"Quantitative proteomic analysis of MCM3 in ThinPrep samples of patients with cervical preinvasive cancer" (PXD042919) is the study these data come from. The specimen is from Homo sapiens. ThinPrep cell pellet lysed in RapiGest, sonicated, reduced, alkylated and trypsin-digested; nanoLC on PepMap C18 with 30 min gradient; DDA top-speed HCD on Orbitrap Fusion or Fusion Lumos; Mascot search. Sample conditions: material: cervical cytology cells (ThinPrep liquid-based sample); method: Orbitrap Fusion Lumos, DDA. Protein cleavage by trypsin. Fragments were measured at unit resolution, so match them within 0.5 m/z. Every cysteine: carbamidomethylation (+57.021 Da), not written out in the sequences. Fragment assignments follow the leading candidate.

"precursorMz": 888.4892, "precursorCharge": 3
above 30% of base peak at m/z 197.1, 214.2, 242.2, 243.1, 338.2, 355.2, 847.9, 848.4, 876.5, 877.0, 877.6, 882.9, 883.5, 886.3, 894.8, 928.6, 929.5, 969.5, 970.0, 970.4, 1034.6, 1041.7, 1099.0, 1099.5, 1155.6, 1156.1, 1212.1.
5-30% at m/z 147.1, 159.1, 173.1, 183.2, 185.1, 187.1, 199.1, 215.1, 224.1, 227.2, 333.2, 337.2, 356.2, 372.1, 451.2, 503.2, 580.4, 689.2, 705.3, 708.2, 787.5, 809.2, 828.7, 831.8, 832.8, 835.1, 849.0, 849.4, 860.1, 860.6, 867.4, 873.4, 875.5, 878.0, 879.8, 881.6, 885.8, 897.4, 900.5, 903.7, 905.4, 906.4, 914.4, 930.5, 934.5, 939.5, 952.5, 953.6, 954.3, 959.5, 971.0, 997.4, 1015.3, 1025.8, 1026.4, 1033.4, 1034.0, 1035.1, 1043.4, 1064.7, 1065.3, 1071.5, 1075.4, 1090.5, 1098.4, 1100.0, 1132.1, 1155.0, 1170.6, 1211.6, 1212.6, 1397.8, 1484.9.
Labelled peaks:
147.1  y1
333.2  y2
928.6  y7
1041.7  y8
1170.6  y9
1397.8  y12
1484.9  y13
848.4  y15^2
876.5  y16^2
1034.0  y18^2
1099.0  y19^2
1155.6  y20^2
1212.1  y21^2
242.2  b2
355.2  b3
224.1  b2-H2O
338.2  b3-NH3
580.4  b5-NH3
952.5  b8-NH3
214.2  a2
969.5  b8 or y17^2
882.9  precursor-H2O^3
159.1  immonium W
929.5  y7+i
Matches:
1) QLLLEEWGPLSGGLELPQRLTWK - 99%
Modifications: none
Elemental formula: C124H195N31O34
Calculated monoisotopic mass: 2662.4483 Da
Backbone bonds with an ion: 13 of 22
Source protein: F-box only protein 50 (NCCRP1, Q6ZVX7)
Species: Homo sapiens
Observed mass: 2662.446 Da